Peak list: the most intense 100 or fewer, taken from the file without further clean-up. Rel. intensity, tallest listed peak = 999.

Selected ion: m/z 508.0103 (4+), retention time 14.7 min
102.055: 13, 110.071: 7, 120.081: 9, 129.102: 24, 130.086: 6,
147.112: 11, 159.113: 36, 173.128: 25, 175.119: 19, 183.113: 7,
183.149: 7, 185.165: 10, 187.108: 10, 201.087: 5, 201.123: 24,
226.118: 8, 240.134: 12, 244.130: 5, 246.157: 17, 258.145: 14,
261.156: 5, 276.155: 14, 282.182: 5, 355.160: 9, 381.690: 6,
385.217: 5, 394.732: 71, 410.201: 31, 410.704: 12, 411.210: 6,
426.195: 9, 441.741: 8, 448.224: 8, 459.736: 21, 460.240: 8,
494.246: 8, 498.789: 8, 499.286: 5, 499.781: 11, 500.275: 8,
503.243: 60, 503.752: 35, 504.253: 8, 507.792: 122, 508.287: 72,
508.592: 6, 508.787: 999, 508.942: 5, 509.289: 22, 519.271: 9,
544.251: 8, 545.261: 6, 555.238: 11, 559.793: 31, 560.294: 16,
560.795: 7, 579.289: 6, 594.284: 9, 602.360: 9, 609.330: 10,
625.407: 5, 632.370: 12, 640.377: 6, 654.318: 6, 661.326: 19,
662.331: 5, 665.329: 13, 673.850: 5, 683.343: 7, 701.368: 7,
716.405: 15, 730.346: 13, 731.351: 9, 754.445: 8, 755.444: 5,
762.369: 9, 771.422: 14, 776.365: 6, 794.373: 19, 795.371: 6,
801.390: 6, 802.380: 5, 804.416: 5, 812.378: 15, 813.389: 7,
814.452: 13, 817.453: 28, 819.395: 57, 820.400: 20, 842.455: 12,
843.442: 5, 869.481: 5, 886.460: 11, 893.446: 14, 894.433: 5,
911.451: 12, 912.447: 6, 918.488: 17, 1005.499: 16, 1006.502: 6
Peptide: EKPQEAEVISVGTGGRDEK - 0.99
Modifications: none | Chemical formula: C84H141N25O33 | Calculated monoisotopic mass: 2028.0124 Da | Precursor mass error: -0.1 ppm | Matched intensity: 28% | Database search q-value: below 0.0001 | Source protein: Co-chaperonin GroES (groES, B2UKV7) | Protein positions: 34-52 | Organism: Akkermansia muciniphila | Observed mass: 2028.012 Da | Residues whose order the peaks leave open: E1-K2, P3-A6, G14-D17
Peak identities: {"102.055": "a(1)", "129.102": "y(1)-H2O", "130.086": "y(1)-NH3", "147.112": "y(1)", "159.113": "int(SV-CO)", "173.128": "int(IS-CO)", "183.113": "int(IS-H2O)", "187.108": "int(SV)", "201.087": "int(EA)", "201.123": "int(IS)", "226.118": "int(PQ)", "240.134": "b(2)-H2O", "244.130": "int(SVG)", "258.145": "b(2)", "276.155": "y(2)", "355.160": "int(PQE)", "381.690": "y(7)++", "410.201": "y(8)++", "410.704": "y(8)++ M+1", "426.195": "int(PQEA)", "459.736": "y(9)++", "460.240": "y(9)++ M+1", "494.246": "y(10)-H2O++", "503.752": "prec-NH3++++", "555.238": "int(PQEAE)", "559.793": "y(11)++", "560.294": "y(11)++ M+1", "560.795": "y(11)++ M+2", "594.284": "b(5)-H2O", "609.330": "y(12)++", "661.326": "y(6)", "662.331": "y(6) M+1", "665.329": "b(6)-H2O", "673.850": "y(13)++", "683.343": "b(6)", "762.369": "y(7)", "794.373": "b(7)-H2O", "795.371": "b(7)-H2O M+1", "801.390": "y(8)-H2O", "812.378": "b(7)", "813.389": "b(7) M+1", "819.395": "y(8)", "820.400": "y(8) M+1", "893.446": "b(8)-H2O", "911.451": "b(8)", "912.447": "b(8) M+1", "1005.499": "y(10)", "1006.502": "y(10) M+1"}

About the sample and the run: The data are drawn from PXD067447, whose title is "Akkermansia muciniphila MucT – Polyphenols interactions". Species of origin: Akkermansia muciniphila ATCC BAA-835. The sample: strain: MucT (ATCC BAA-835); material: cells; medium: basal medium; treatment: vehicle control; time: 21 h. Peptides were produced with trypsin as the protease. Acquisition: HCD on Orbitrap Exploris 480.